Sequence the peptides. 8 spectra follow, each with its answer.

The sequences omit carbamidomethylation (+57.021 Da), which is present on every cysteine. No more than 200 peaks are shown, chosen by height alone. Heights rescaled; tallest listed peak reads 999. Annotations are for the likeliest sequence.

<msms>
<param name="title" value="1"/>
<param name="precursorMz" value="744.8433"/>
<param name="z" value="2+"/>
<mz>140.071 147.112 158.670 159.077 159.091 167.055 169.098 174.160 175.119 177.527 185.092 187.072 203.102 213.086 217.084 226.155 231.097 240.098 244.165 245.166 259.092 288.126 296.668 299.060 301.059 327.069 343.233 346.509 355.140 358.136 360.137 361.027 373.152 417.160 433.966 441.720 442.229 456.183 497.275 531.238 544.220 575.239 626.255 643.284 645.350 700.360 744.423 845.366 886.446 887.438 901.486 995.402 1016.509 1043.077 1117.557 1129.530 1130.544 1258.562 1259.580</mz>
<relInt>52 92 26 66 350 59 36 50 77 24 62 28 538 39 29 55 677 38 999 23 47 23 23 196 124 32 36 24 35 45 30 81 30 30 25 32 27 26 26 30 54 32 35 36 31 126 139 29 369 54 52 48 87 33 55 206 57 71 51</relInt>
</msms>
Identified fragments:
147.112 → y1
159.077 → internal EG-CO
159.091 → imm. W
187.072 → internal EG
203.102 → a2
213.086 → b2-H2O
226.155 → y2-H2O
231.097 → b2
244.165 → y2
245.166 → y2 iso1
259.092 → internal EE
343.233 → y3
355.140 → internal EGW-H2O
358.136 → internal NNE
360.137 → b3
373.152 → internal EGW
417.160 → b4
700.360 → y6
886.446 → y7
1129.530 → y9
Shortlist:
1) TEEGWWNNEVPK - secure, 99%
Modifications: none; Precursor error: +2.6 ppm; Share of listed intensity explained: 66%; Neutral mass: 1487.672 Da

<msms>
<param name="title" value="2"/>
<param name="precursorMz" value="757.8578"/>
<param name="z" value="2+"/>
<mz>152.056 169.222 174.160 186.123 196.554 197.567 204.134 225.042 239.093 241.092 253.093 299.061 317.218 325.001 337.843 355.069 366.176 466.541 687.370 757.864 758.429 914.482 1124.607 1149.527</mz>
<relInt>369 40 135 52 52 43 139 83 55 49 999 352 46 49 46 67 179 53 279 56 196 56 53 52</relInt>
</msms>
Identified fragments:
186.123 → y2-H2O
204.134 → y2
253.093 → b2
317.218 → y3
366.176 → b3
1149.527 → y9
Shortlist:
1) DHIYNMFNYLGK - probable, 90%
Modifications: none; Precursor error: -0.9 ppm; Share of listed intensity explained: 42%; Neutral mass: 1513.701 Da

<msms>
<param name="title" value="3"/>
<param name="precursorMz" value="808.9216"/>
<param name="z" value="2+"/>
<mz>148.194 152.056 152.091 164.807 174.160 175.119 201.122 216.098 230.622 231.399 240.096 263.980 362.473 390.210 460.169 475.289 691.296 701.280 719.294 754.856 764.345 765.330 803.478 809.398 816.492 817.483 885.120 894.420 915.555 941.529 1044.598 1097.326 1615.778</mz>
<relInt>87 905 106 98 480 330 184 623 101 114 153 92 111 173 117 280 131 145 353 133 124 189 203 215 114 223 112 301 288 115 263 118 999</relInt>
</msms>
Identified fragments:
216.098 → b2
460.169 → b4
475.289 → y4
816.492 → y7
915.555 → y8
1044.598 → y9
Shortlist:
1) TNEDLEVIEVSLQK - probable, 90%
Modifications: none; Precursor error: -1.1 ppm; Share of listed intensity explained: 21%; Neutral mass: 1615.829 Da

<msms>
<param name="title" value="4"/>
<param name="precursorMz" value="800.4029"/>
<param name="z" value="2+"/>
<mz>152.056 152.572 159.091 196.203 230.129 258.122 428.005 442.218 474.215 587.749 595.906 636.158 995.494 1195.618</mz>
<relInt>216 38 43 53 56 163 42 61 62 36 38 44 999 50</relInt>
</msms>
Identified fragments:
159.091 → imm. W
230.129 → a2
258.122 → b2
474.215 → b4-H2O
995.494 → y8
1195.618 → y10
Shortlist:
1) WAFSIPQMSTLYR - probable, 90%
Modifications: none; Precursor error: -0.2 ppm; Share of listed intensity explained: 72%; Neutral mass: 1598.791 Da

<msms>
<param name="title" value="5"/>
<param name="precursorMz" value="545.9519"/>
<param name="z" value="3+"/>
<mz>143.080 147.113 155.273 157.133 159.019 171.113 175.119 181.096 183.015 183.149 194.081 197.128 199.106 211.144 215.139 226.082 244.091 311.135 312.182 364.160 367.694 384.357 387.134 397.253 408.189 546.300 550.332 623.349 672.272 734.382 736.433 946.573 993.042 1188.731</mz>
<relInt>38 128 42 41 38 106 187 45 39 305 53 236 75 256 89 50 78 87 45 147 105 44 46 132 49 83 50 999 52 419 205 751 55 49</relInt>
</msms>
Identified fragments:
147.113 → y1
171.113 → internal PT-CO
181.096 → internal PT-H2O
183.149 → internal PI-CO
199.106 → internal PT
211.144 → internal PI
312.182 → y5(2+)
364.160 → internal PEH
387.134 → b4-H2O
397.253 → y3
623.349 → y5
672.272 → b7-H2O
736.433 → y6
946.573 → y8
Shortlist:
1) EGSMSPTPILPEHIK - probable, 90%
Modifications: none; Precursor error: +0.0 ppm; Share of listed intensity explained: 64%; Neutral mass: 1634.834 Da

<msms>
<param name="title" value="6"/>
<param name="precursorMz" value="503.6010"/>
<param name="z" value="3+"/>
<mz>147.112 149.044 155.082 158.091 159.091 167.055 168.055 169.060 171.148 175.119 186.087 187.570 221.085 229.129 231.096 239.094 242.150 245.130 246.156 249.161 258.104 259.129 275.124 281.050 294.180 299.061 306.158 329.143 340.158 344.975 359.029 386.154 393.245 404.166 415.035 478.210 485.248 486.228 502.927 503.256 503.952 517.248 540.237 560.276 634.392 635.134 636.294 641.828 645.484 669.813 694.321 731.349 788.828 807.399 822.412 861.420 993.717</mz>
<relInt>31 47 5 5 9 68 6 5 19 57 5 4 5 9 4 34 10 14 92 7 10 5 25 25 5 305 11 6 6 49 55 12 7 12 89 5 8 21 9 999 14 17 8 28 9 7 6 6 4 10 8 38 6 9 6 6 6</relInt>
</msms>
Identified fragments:
147.112 → y1
259.129 → b4(2+)
275.124 → b2
294.180 → y2
386.154 → b3-H2O
393.245 → y3
404.166 → b3
486.228 → b8-NH3(2+)
517.248 → b4
634.392 → y5
Shortlist:
1) HHELQTELQVFK - probable, 90%
Modifications: none; Precursor error: +1.9 ppm; Share of listed intensity explained: 6%; Neutral mass: 1507.781 Da

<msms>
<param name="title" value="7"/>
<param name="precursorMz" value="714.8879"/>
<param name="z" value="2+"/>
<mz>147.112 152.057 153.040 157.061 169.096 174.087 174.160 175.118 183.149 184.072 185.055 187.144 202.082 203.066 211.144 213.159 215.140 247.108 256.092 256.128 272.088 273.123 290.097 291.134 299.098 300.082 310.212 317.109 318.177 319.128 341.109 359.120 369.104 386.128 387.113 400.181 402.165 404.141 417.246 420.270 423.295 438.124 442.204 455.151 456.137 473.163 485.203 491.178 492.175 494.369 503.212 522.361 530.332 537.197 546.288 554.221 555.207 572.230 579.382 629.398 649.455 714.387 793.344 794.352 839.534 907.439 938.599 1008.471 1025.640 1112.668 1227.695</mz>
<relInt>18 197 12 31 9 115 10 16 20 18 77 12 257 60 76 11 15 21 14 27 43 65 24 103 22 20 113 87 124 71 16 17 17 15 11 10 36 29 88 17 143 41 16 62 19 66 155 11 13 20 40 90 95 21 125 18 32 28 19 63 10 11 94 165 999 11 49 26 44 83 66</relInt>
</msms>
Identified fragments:
147.112 → y1
174.087 → a2
183.149 → internal PI-CO
184.072 → b2-H2O
185.055 → b2-NH3
202.082 → b2
203.066 → internal SD
211.144 → internal PI
213.159 → internal IV
272.088 → internal SDS-H2O
290.097 → internal SDS
299.098 → b3-H2O
300.082 → b3-NH3
310.212 → internal VPI
317.109 → b3
318.177 → y3
386.128 → b4-H2O
387.113 → b4-NH3
404.141 → b4
417.246 → y4
420.270 → y8(2+)
423.295 → internal PIVL
473.163 → b5-H2O
491.178 → b5
530.332 → y5
572.230 → b6-H2O
579.382 → internal PIVLVG
629.398 → y6
839.534 → y8
938.599 → y9
1025.640 → y10
1112.668 → y11
1227.695 → y12
Shortlist:
1) NSDSSVPIVLVGNK - secure, 99%
Modifications: none; Precursor error: -0.5 ppm; Share of listed intensity explained: 64%; Neutral mass: 1427.761 Da

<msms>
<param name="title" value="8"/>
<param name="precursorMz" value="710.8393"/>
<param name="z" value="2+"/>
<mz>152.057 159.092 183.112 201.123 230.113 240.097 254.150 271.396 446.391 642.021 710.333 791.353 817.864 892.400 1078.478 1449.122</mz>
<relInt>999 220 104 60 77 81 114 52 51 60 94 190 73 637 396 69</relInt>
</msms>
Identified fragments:
159.092 → imm. W
183.112 → b2-H2O
201.123 → b2
230.113 → internal SAA
254.150 → b3-H2O
791.353 → y7
892.400 → y8
1078.478 → y9
Shortlist:
1) ISAAWTADDDISR - probable, 90%
Modifications: none; Precursor error: +0.7 ppm; Share of listed intensity explained: 55%; Neutral mass: 1419.664 Da

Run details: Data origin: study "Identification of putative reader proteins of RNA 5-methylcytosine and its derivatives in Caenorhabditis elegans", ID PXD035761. Species of origin: Caenorhabditis elegans. Proteolytic enzyme: trypsin. Spectra from Q Exactive. Where isotope peaks gave a fragment's charge, it was converted to its singly charged m/z.